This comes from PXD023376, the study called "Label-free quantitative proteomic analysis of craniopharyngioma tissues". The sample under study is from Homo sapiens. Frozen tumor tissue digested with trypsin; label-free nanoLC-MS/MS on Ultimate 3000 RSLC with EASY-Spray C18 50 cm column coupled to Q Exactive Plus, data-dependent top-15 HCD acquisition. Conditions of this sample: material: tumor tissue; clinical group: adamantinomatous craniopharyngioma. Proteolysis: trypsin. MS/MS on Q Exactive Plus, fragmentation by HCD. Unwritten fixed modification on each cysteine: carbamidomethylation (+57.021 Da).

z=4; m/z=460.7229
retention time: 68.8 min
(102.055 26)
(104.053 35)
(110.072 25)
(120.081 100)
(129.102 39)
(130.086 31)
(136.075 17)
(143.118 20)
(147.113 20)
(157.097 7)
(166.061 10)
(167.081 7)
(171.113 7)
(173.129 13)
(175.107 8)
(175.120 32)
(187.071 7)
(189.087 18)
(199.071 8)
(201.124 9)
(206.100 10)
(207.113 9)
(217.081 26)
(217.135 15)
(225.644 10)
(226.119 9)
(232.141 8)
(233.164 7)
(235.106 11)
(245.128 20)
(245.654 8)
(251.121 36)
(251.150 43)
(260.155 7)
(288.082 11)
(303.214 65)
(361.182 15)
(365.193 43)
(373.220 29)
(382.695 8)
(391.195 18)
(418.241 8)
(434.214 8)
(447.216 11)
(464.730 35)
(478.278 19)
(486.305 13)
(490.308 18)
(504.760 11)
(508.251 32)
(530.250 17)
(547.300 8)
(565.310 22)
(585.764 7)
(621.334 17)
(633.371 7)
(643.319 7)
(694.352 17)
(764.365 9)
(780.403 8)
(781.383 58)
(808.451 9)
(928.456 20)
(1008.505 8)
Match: IHNLSSEMFSEFDKR
Posterior probability: 0.99
Elemental formula: C80H122N22O26S
Precursor mass error: +0.2 ppm
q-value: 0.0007
Protein: Prolactin (PRL, P01236)
Position in protein: 57-71
Species: Homo sapiens
Neutral mass: 1838.862 Da
Residues the ladder does not order: I1-H2, S6-E7, E11-F12
Fragment ions: 175.120 (y1); 303.214 (y2); 418.241 (y3); 694.352 (y5); 928.456 (y7); 464.730 (y7 2+); 251.150 (b2); 365.193 (b3); 478.278 (b4); 565.310 (b5); 781.383 (b7); 391.195 (b7 2+); 530.250 (b9 2+); 585.764 (y9-H2O 2+); 547.300 (b5-H2O); 764.365 (b7-NH3); 173.129 (internal LS-CO); 189.087 (internal SE-CO); 199.071 (internal SE-H2O); 201.124 (internal LS); 207.113 (internal FS-CO); 217.081 (internal SE); 235.106 (internal FS); 102.055 (immonium E); 104.053 (immonium M); 110.072 (immonium H); 120.081 (immonium F)